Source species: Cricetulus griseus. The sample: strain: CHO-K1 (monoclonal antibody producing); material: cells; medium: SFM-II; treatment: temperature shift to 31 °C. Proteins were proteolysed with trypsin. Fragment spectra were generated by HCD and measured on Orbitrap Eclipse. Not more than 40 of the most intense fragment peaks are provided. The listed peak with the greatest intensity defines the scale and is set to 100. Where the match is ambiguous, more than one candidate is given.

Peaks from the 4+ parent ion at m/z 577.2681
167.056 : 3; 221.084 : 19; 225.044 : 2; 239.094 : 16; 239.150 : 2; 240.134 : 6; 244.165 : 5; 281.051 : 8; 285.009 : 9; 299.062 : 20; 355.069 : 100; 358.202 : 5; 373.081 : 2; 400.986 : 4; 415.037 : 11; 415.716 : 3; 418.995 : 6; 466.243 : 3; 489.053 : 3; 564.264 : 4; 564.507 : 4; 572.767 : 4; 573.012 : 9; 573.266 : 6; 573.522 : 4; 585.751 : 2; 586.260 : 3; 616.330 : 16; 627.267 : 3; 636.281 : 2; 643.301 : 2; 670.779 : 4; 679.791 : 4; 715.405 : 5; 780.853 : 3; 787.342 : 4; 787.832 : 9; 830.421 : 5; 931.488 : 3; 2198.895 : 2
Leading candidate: QKQEEGKEDDTSTDVDEKPK - high
Molecular formula: C93H152N26O42
Source protein: Monocarboxylate transporter 1 (Slc16a1, G3IDS7)
Position in protein: 451-470
Organism: Cricetulus griseus
Ions assigned:
239.150	b2-H2O
240.134	b2-NH3
244.165	y2
358.202	y6++
415.716	y7++
466.243	y8++
572.767	precursor-H2O++++
573.012	precursor-NH3++++
573.266	precursor-NH3++++ isotope
573.522	precursor-NH3++++ 2nd isotope
585.751	b10-NH3++
616.330	y5
636.281	b11-NH3++
643.301	b5
679.791	b12-NH3++
715.405	y6
787.342	b14-H2O++
787.832	b14-NH3++
830.421	y7
931.488	y8